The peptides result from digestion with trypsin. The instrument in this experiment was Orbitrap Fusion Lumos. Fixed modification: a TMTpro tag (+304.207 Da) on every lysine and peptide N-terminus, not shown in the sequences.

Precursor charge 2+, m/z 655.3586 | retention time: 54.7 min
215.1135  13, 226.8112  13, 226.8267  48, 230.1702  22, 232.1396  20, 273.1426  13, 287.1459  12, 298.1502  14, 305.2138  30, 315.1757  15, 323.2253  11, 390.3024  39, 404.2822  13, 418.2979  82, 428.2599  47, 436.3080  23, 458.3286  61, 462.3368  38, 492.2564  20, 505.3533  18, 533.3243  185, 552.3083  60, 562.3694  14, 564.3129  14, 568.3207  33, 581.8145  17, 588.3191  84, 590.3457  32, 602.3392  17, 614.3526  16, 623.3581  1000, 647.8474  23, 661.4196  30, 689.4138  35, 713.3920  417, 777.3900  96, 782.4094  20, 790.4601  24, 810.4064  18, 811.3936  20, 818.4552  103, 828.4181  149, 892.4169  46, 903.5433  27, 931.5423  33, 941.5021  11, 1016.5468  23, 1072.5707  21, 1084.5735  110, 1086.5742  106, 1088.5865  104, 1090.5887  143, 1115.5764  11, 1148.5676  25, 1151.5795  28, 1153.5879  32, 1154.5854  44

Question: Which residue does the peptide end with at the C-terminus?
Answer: R = arginine.

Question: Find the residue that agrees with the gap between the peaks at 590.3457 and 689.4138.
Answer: The step is 99.0681; valine (V) has residue mass 99.0684 and matches it.

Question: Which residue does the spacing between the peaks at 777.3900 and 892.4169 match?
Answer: Peak-to-peak difference 115.0269; matches asparagine (N) with deamidation, residue mass 115.0269.

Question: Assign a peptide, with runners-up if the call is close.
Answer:
#1 LN[Deamidated]GVELM[Oxidation]GR	firm, 99%

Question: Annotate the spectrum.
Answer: [(623.36, "p-CH4SO++"), (713.39, "y7-CH4SO"), (533.32, "b2"), (828.42, "y8-CH4SO"), (818.46, "b5"), (777.39, "y7"), (418.30, "b1"), (428.26, "y4-CH4SO"), (892.42, "y8"), (390.30, "a1"), (689.41, "b4"), (931.54, "b6"), (590.35, "b3"), (305.21, "intact tag"), (661.42, "a4"), (903.54, "a6"), (790.46, "a5"), (232.14, "y2"), (492.26, "y4"), (315.18, "y3-CH4SO"), (215.11, "y2-NH3")]

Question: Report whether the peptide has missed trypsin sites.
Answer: No, none.

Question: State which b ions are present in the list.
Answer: b1, b2, b3, b4, b5 and b6.

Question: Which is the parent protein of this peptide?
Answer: Putative RNA-binding protein (rbpA, Q6MN64), residues 64 to 72.

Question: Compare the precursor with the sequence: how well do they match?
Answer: The calculated m/z equals 655.3589; accordingly, the error equals -0.4 ppm.